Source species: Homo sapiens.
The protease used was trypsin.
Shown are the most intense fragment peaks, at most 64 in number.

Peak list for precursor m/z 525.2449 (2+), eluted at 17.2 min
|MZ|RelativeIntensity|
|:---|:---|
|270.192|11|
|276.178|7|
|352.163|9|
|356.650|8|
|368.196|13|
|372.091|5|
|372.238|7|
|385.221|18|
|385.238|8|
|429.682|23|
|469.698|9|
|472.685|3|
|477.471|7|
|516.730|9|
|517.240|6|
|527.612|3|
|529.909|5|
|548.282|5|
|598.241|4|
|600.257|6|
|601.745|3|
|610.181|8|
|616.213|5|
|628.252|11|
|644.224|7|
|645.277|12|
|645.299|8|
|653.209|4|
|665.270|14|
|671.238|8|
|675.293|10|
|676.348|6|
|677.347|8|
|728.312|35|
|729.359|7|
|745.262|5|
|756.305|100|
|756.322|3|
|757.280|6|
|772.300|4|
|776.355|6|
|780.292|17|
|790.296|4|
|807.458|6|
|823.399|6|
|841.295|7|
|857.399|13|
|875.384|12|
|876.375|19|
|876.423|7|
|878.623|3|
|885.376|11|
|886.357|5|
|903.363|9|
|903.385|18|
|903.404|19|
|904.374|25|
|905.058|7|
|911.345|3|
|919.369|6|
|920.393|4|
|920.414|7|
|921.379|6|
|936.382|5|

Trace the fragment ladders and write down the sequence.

The precursor ion (m/z 525.2449, charge 2+) has a neutral mass of 1048.475 Da.

Here is the y series, read from the C-terminus and starting from water plus a proton (19.018):
y 665.270: +646.252 = a gap (residues unknown)
y 780.292: +115.022 = D
y 936.382: +156.090 = R
From: last y ion; to: whole peptide (MH+); difference: 113.10 = L/I

Reading the b ions from the N-terminus, with a proton (1.007) as the start:
b2 270.192: +269.185 = perhaps L/I + R (order unknown)
b3 385.221: +115.029 = D
b4 628.252: +243.031 = Y(+79.97)
b5 756.305: +128.053 = Q
b6 903.385: +147.080 = F
End of the b ladder to MH+ - H2O: 128.09 = K

With a calculated mass of 1048.474 Da, LRDY[+79.9663]QFK is the matched peptide. These steps cannot tell L from I.

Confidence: high, 99%
Ions assigned:
- 270.192: b2
- 368.196: b3-NH3
- 385.221: b3
- 516.730: parent-NH3++
- 600.257: a4
- 628.252: b4
- 665.270: y4
- 728.312: a5
- 756.305: b5
- 780.292: y5
- 875.384: a6
- 885.376: b6-H2O
- 886.357: b6-NH3
- 903.385: b6
- 919.369: y6-NH3
- 936.382: y6